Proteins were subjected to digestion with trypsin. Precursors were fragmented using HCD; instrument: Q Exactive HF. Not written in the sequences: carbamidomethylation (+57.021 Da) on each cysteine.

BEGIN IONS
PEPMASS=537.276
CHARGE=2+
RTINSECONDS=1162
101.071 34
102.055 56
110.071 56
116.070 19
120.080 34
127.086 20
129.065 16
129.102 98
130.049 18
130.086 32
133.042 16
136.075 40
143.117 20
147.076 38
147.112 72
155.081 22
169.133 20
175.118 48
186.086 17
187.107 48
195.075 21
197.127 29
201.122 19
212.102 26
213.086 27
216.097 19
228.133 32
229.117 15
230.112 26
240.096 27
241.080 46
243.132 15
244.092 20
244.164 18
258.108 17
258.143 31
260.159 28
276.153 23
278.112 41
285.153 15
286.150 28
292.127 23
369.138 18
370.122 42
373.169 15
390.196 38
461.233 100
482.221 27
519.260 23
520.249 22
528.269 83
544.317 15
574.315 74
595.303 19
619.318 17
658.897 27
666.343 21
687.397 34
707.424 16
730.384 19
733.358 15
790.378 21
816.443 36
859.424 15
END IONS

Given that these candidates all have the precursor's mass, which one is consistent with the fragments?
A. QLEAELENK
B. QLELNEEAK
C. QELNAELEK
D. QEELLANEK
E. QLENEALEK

D; QEELLANEK. b and y ion matches: 2 for A, 1 for B, 4 for C, 8 for D and 2 for E.

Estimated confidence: 99%
Peak identities:
y(1)	147.112
y(2)	276.153
y(3)	390.196
y(4)	461.233
y(5)	574.315
y(6)	687.397
y(7)	816.443
b(2)	258.108
y(1)-H2O	129.102
y(1)-NH3	130.086
y(2)-H2O	258.143
y(3)-NH3	373.169
b(2)-H2O	240.096
b(2)-NH3	241.080
b(3)-H2O	369.138
b(3)-NH3	370.122
b(4)-H2O	482.221
b(5)-H2O	595.303
b(6)-H2O	666.343
a(1)	101.071
a(2)	230.112
parent-H2O^2	528.269
internal-AN	186.086
internal-NE-CO	216.097
internal-EL	243.132
internal-NE	244.092
immonium E	102.055